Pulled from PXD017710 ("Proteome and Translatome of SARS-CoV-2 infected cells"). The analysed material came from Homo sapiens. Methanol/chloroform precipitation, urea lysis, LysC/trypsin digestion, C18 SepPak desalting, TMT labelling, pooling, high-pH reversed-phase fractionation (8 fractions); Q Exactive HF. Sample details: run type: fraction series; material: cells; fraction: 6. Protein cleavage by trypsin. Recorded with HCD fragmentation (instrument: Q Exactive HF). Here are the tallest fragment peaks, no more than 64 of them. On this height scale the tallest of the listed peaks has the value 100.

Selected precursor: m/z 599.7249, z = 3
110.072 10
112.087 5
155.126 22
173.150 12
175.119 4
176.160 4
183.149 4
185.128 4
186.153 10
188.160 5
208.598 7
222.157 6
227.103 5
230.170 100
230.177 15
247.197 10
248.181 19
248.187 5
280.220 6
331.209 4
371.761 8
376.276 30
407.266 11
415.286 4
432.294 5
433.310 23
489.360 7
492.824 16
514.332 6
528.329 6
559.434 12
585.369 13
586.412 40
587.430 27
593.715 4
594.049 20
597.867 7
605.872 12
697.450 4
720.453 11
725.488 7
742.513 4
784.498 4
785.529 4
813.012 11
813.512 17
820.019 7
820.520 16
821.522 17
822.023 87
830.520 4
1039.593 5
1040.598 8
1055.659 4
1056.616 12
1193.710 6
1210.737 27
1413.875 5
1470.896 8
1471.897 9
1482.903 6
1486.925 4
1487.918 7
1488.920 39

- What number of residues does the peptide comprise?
  Residue count: 9.

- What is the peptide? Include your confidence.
  (+229.16)-K(+229.16)PELERPIK(+229.16)
Confidence in the match: 99%

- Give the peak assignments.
    112.087 immonium R-17
  230.170 whole tag
  371.761 y4^2
  376.276 y1
  407.266 b3^2
  489.360 y2
  492.824 y6^2
  528.329 b5^2
  559.434 a1
  586.412 y3
  587.430 b1
  593.715 precursor-18^3
  594.049 precursor-17^3
  597.867 b6-17^2
  605.872 y8^2
  725.488 y4-17
  742.513 y4
  785.529 a3
  1055.659 b5
  1193.710 y8-17
  1210.737 y8

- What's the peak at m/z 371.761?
  For m/z 371.761, the assignment is y4^2: the last 4 residues (RPIK), charge 2+.

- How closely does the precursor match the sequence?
  m/z calculated: 599.7237. Resulting error: +2.0 ppm.

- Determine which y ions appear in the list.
  y1, y2, y3, y4, y6 and y8.